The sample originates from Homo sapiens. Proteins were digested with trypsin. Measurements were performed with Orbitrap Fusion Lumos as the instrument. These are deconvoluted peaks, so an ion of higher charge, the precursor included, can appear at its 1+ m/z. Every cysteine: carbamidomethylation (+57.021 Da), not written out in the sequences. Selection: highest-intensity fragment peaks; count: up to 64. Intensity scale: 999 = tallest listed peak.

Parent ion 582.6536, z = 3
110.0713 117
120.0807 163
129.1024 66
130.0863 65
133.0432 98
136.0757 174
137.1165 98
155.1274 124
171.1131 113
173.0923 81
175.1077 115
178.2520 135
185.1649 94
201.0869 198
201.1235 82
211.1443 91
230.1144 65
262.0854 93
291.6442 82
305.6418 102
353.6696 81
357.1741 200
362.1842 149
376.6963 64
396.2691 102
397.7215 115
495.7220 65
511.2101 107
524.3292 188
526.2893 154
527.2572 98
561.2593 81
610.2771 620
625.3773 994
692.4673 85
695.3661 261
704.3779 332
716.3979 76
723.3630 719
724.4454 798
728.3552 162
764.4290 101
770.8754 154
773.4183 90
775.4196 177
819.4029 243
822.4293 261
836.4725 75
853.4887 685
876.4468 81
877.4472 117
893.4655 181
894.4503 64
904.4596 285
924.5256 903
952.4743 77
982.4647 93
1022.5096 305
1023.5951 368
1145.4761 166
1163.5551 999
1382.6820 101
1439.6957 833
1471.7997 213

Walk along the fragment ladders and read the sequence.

The precursor has m/z 582.6536 and charge 3+, which gives a neutral mass of 1744.939 Da.

y series | from C-terminus | start H2O + H+ (19.018):
y1 155.1274: +136.1096 = K(+8.01)
y3 396.2691: +241.1417 = a gap consistent with L/I + Q
y4 524.3292: +128.0601 = Q
y5 625.3773: +101.0481 = T
y6 724.4454: +99.0681 = V
y7 853.4887: +129.0433 = E
y8 924.5256: +71.0369 = A
y9 1023.5951: +99.0695 = V
Spacing between the final y ion and MH+: 722.35 = an unread stretch

b ions read from the N-terminal end; the starting point is a proton (1.007):
b(n) 511.2101: +510.2028 = an unread stretch
b(n) 610.2771: +99.0670 = V
b(n) 723.3630: +113.0859 = L/I
b(n) 822.4293: +99.0663 = V
b(n) 893.4655: +71.0362 = A
b(n) 1022.5096: +129.0441 = E

The steps fix [510.2028 Da]VLVAEVTQ[241.1417 Da]K[+8.0142], where a mass stands for residues that they leave open. Read L as L or I.

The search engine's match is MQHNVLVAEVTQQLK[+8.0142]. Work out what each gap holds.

The gap of 510.2028 is MQHN, calculated 510.201.
The gap of 241.1417 is QL, calculated 241.143.
The whole peptide comes to 1744.939 Da, against 1744.939 measured.

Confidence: 0.99
Annotated peaks: y1 (155.1274) | y3 (396.2691) | y4 (524.3292) | y5 (625.3773) | y6 (724.4454) | y7 (853.4887) | y8 (924.5256) | y9 (1023.5951) | b4 (511.2101) | b5 (610.2771) | b5++ (305.6418) | b6 (723.3630) | b6++ (362.1842) | b7 (822.4293) | b8 (893.4655) | b9 (1022.5096) | y1-H2O (137.1165) | b6-NH3++ (353.6696) | b8-NH3 (876.4468) | a6 (695.3661) | internal VA (171.1131) | internal AE-CO (173.0923) | internal AE (201.0869) | internal VT (201.1235) | internal TQ (230.1144) | H immonium (110.0713)